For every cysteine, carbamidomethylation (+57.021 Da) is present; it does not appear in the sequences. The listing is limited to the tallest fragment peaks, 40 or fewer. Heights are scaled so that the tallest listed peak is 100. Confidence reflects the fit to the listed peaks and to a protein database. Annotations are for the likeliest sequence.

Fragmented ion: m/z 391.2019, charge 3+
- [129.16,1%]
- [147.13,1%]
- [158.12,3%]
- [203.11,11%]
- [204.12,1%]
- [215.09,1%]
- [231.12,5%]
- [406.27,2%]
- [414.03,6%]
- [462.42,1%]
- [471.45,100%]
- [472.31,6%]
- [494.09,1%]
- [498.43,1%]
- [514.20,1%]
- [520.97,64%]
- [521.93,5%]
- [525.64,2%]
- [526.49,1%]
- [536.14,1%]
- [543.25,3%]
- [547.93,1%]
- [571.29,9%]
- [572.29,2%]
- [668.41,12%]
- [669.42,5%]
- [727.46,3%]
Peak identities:
543.25,y4
727.46,y6 +AL
414.03,y7²⁺ +V
471.45,y8²⁺ +D
520.97,y9²⁺ +V
231.12,b2 +MV
203.11,a2
Top candidate: MVDVALHMQK
Certainty: 0.99
Elemental formula: C50H86N14O14S2 | Precursor mass error: -4.3 ppm | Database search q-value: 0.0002 | Protein: Glyceraldehyde-3-phosphate dehydrogenase (B9G79_13380, A0A1Z3NAJ6) | Position in protein: 323-332 | Taxon: Bdellovibrio bacteriovorus | Precursor neutral mass: 1170.584 Da | Order not fixed by the main ion series: A5-L6, H7-K10

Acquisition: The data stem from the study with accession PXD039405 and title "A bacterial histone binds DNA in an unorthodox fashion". Sample conditions: organism: Bdellovibrio bacteriovorus; material: cells; extract: sucrose gradient top fraction (soluble cytosolic proteins); method: LTQ Orbitrap Velos, CID, 120 min stepped gradient. Digest: trypsin. Fragmentation type: CID. The fragment scans are low resolution (about ±0.5 m/z).